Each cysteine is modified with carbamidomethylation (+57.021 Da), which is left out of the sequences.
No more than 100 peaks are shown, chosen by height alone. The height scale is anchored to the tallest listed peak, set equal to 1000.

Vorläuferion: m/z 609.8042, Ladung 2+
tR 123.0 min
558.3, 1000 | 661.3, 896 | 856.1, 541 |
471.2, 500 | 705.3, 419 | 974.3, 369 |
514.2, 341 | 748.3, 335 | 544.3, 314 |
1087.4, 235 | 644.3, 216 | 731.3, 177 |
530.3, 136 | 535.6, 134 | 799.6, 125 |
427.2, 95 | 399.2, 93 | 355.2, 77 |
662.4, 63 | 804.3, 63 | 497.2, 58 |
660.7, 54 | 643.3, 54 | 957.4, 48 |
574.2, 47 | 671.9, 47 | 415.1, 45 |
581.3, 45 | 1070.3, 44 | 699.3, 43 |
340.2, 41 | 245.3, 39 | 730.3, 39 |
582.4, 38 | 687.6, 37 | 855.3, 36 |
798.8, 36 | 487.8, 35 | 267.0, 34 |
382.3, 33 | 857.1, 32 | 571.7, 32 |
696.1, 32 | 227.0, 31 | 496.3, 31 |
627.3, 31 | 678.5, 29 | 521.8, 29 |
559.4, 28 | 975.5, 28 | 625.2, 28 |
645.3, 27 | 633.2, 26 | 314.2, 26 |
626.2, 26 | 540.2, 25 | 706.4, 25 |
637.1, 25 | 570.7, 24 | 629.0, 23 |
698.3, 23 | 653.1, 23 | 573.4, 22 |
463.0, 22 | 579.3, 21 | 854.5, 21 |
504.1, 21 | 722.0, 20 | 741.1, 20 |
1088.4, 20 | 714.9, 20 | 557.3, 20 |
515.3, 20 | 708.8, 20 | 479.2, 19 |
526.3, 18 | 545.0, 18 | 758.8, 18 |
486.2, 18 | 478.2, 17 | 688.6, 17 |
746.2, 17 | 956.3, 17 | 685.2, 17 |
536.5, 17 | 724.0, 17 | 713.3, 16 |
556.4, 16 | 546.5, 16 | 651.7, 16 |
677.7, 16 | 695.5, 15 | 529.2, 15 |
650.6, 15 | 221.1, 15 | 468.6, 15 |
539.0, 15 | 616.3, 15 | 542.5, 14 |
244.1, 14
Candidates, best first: {"DQGNVFSPEIL": "99%"}
Elemental formula: C54H83N13O19 | Monoisotopic mass: 1217.5928 Da | Error: +0.8 ppm | Share of listed intensity explained: 61% | Bonds covered: 6 of 10 | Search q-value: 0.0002 | Protein: Large ribosomal subunit protein uL10 (rpp0, O74864) | Residues: 192-202 | Organism: Schizosaccharomyces pombe
Fragment matches:
- y(2), 245.3
- y(4), 471.2
- y(5), 558.3
- y(6), 705.3
- y(7), 804.3
- b(4), 415.1
- b(5), 514.2
- b(6), 661.3
- b(7), 748.3
- b(9), 974.3
- b(10), 1087.4
- y(5)-H2O, 540.2
- b(2)-NH3, 227.0
- b(5)-H2O, 496.3
- b(5)-NH3, 497.2
- b(6)-H2O, 643.3
- b(6)-NH3, 644.3
- b(7)-H2O, 730.3
- b(7)-NH3, 731.3
- b(5) iso1, 515.3
- y(5) iso1, 559.4
- b(6)-NH3 iso1, 645.3
- b(6) iso1, 662.4
- y(6) iso1, 706.4
- b(10) iso1, 1088.4

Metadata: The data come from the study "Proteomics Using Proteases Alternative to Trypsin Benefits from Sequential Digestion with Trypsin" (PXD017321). Derived from Schizosaccharomyces pombe OY26. Recorded for this sample: strain: oy26; material: whole cell lysate; extract: in-gel digest with AspN. For digestion, Asp-N was used. The fragmentation method was CID, and the measurements were made on LTQ Orbitrap Elite. Low-resolution MS/MS; allow 0.5 m/z on fragment masses.